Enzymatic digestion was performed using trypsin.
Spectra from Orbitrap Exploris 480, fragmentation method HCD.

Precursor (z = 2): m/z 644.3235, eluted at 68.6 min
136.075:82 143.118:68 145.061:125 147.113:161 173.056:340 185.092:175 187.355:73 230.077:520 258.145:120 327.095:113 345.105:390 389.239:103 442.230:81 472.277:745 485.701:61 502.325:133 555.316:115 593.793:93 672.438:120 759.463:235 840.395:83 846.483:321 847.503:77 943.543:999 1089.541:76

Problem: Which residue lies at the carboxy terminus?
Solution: K = lysine.

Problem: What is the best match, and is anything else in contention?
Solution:
* DGGDPSSGLILEK, near certain, 99%

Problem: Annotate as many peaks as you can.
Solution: {"a2": 145.06, "y1": 147.11, "b2": 173.06, "int PS": 185.09, "b3": 230.08, "y2-H2O": 258.15, "b4-H2O": 327.10, "b4": 345.11, "y3": 389.24, "int PSSGL": 442.23, "y9²⁺": 472.28, "y4": 502.33, "int PSSGLI": 555.32, "y7": 759.46, "y9": 943.54}